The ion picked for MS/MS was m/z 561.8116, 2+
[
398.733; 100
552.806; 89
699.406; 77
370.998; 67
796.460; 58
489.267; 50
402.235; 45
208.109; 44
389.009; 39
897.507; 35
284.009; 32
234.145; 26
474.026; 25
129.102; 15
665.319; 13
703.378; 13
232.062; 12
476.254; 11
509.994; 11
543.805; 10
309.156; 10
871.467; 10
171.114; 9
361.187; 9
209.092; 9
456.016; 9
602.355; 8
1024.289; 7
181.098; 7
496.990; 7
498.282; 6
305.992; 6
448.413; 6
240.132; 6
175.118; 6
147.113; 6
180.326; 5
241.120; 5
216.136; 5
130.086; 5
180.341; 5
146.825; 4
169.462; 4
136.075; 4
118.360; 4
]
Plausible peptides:
#1 QPTPPLSPASK: 99%
PTMs: none
Precursor error: +0.5 ppm
Bond coverage: 8 of 10
Protein: Sentrin-specific protease 6 (SENP6, Q9GZR1)
Location: 215-225
Precursor neutral mass: 1121.609 Da
Residues the ladder does not order: Q1-P2, P8-A9
Peak assignments:
147.113: y1
234.145: y2
402.235: y4
489.267: y5
602.355: y6
699.406: y7
796.460: y8
398.733: y8++
897.507: y9
129.102: y1-H2O
130.086: y1-NH3
216.136: y2-H2O
208.109: b2-H2O
209.092: b2-NH3
309.156: b3-H2O
703.378: b7-H2O
871.467: b9-H2O
552.806: prec-H2O++

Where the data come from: Sample origin: Homo sapiens. For these spectra the fragmentation method was HCD.